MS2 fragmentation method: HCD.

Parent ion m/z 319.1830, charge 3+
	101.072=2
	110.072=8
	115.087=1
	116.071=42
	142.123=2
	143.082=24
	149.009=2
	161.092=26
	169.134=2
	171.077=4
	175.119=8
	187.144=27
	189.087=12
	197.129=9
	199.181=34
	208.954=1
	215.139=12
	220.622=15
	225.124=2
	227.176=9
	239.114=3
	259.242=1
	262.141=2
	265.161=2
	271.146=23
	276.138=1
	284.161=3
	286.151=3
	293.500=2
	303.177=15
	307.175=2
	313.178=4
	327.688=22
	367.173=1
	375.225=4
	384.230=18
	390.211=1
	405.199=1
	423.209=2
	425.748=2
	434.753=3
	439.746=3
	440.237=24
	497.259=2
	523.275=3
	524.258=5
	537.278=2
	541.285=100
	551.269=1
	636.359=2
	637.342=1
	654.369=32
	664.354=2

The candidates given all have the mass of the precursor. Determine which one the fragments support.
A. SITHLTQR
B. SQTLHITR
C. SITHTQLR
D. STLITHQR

Candidate D, STLITHQR. For the b and y ions, the match counts are 5 for A, 2 for B, 4 for C and 11 for D.

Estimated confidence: 0.99
Ion assignments:
175.12,y1
303.18,y2
440.24,y3
220.62,y3^2
541.29,y4
271.15,y4^2
654.37,y5
327.69,y5^2
384.23,y6^2
434.75,y7^2
189.09,b2
286.15,y2-NH3
423.21,y3-NH3
523.28,y4-H2O
524.26,y4-NH3
262.14,y4-H2O^2
636.36,y5-H2O
637.34,y5-NH3
375.23,y6-H2O^2
425.75,y7-H2O^2
171.08,b2-H2O
284.16,b3-H2O
161.09,a2
313.18,p-H2O^3
187.14,int(TL-CO)
197.13,int(TL-H2O)
199.18,int(LI-CO)
215.14,int(TL)
227.18,int(LI)
239.11,int(TH)
367.17,int(THQ)
101.07,imm Q
110.07,imm H